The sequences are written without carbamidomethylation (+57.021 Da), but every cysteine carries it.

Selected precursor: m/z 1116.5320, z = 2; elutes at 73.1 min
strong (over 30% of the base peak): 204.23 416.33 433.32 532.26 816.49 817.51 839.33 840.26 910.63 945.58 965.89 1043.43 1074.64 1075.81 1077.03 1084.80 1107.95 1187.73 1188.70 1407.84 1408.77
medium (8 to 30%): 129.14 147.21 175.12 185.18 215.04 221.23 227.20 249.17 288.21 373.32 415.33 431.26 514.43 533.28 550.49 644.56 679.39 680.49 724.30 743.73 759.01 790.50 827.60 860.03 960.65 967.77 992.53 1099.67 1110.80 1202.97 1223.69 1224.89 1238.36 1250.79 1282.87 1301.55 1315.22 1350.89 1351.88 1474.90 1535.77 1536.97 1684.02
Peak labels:
175.12,y1 +R
288.21,y2 +L
416.33,y4 +GA
644.56,y6 +LD
816.49,y8 +GD
945.58,y9 +E
1074.64,y10 +E
1187.73,y11 +I
1350.89,y12 +Y
1407.84,y13 +G
1535.77,y14 +Q
992.53,y18 2+
249.17,b2 +TF
550.49,b5 +TTV
514.43,y5-NH3
433.32,b4-H2O
679.39,b6-H2O
221.23,a2
1107.95,precursor-H2O 2+
1075.81,y10 isotope
1351.88,y12 isotope
1408.77,y13 isotope
Matches:
- TFTTVM[Oxidation]QGYIEEGDLDGALR, probability 0.99
Modifications: oxidation on M6 | Matched intensity: 39% | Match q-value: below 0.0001 | Organism: Arabidopsis thaliana | Residues the ladder does not order: T1-F2, T3-V5, G13-D14, L15-D16, G17-A18

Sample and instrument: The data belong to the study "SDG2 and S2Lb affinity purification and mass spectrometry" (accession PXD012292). Biological source: Arabidopsis thaliana. Affinity purification-mass spectrometry was used to identify proteins interacting with the Arabidopsis histone H3K4 methyltransferase SDG2 and the COMPASS-like subunit S2Lb. Immunoprecipitates from myc-SDG2 and S2Lb-GFP expressing seedlings were compared with wild-type seedling controls across biological replicates. Sample conditions: material: seedlings; time: 10 days old. Peptides were produced with trypsin as the protease. Measured on Orbitrap Fusion. Fragment masses are of low resolution, good to about 0.5 m/z.